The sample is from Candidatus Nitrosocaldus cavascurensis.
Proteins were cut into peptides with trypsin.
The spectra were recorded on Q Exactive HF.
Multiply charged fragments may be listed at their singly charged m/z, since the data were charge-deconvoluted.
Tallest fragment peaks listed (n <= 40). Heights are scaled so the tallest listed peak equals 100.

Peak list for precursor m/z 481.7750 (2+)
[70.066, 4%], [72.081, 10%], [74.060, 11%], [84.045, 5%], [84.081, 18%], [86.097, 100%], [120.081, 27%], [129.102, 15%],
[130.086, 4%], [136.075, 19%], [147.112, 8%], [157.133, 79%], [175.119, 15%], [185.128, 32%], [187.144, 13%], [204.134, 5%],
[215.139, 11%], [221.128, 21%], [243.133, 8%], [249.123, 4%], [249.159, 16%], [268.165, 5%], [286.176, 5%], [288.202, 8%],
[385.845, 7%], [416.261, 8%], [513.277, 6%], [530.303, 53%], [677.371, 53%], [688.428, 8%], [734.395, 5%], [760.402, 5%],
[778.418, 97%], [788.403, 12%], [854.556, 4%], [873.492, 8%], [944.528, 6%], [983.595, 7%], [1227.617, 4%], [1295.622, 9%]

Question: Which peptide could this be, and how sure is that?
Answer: ALTFNQLR (almost certain, 99%)

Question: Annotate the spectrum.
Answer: 86.097 imm L/I, 778.418 y6, 157.133 a2, 530.303 y4, 677.371 y5, 185.128 b2, 120.081 imm F, 221.128 internal TF-28, 175.119 y1, 187.144 internal LT-28, 74.060 imm T, 215.139 internal LT, 416.261 y3, 873.492 y7-18, 288.202 y2, 513.277 y4-17, 286.176 b3, 84.045 imm Q-17, 268.165 b3-18, 760.402 y6-18, 249.123 internal TF